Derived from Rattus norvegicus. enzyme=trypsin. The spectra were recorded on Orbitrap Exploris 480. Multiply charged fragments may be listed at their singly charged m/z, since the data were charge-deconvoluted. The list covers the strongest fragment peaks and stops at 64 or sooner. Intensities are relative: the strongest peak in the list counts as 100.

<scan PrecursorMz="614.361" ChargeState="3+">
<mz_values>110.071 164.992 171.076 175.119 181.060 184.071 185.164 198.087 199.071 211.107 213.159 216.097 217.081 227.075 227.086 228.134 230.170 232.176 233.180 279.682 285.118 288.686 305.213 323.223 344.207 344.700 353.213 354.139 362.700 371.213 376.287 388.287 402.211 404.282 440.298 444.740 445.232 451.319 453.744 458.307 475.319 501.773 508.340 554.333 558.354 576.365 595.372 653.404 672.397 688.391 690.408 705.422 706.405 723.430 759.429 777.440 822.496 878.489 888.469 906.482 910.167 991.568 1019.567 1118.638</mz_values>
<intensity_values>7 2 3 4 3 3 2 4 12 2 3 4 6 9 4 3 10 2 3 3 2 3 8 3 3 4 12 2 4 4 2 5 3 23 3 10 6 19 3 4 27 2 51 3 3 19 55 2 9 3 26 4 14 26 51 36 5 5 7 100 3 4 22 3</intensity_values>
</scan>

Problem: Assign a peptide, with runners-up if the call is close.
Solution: (tmtpro)-VATNSELVQSGK(tmtpro)
Match probability: 99%

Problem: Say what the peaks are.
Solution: 451.319 = y1, 508.340 = y2, 595.372 = y3, 723.430 = y4, 822.496 = y5, 404.282 = b1, 475.319 = b2, 576.365 = b3, 690.408 = b4, 777.440 = b5, 906.482 = b6, 1019.567 = b7, 1118.638 = b8, 705.422 = y4-H2O, 706.405 = y4-NH3, 353.213 = y4-H2O++, 558.354 = b3-H2O, 672.397 = b4-H2O, 759.429 = b5-H2O, 888.469 = b6-H2O, 376.287 = a1, 878.489 = a6, 991.568 = a7, 185.164 = internal LV-CO, 198.087 = internal TN-H2O, 199.071 = internal SE-H2O, 213.159 = internal LV, 216.097 = internal TN, 217.081 = internal SE, 228.134 = internal VQ, 305.213 = tag ion

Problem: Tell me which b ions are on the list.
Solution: b1, b2, b3, b4, b5, b6, b7 and b8.